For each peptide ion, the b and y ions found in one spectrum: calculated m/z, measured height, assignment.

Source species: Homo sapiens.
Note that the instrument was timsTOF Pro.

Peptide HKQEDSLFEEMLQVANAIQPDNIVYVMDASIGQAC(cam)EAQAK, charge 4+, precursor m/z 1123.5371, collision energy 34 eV
{218.150, 100} y(2); {481.722, 47} y(9)++; {581.780, 50} y(11)++;
{617.298, 40} y(12)++; {706.319, 32} y(6); {777.356, 16} y(7);
{905.415, 53} y(8); {962.436, 66} y(9); {1042.510, 60} b(18)++;
{1140.535, 17} y(21)++; {1204.565, 38} y(22)++; {1233.589, 70} y(12)

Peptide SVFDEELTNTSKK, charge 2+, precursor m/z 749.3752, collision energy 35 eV
{275.208, 74} y(2); {362.240, 64} y(3); {577.330, 85} y(5);
{578.246, 23} b(5); {678.378, 87} y(6); {707.288, 36} b(6);
{791.462, 100} y(7); {920.505, 48} y(8); {1164.574, 31} y(10);
{1311.643, 20} y(11)

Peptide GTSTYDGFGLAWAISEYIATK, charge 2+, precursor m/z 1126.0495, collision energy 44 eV
{510.219, 38} b(5); {595.345, 41} y(5); {625.246, 52} b(6);
{724.388, 22} y(6); {811.420, 34} y(7); {829.336, 100} b(8);
{924.504, 55} y(8); {995.541, 25} y(9); {999.442, 64} b(10);
{1070.479, 38} b(11)

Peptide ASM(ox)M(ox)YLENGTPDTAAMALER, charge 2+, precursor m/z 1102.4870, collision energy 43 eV
{304.162, 82} y(2); {417.246, 83} y(3); {453.147, 67} b(4);
{488.283, 79} y(4); {616.211, 44} b(5); {619.323, 92} y(5);
{729.295, 52} b(6); {858.337, 61} b(7); {862.445, 79} y(8);
{972.380, 100} b(8); {1074.525, 54} y(10); {1130.449, 38} b(10);
{1232.594, 98} y(12)

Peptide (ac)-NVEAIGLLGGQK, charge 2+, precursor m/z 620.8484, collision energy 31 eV
{275.171, 51} y(2); {332.193, 70} y(3); {502.298, 22} y(5);
{569.293, 85} b(5); {672.404, 100} y(7); {739.398, 46} b(7);
{909.504, 5} b(9); {966.525, 12} b(10); {1094.584, 24} b(11)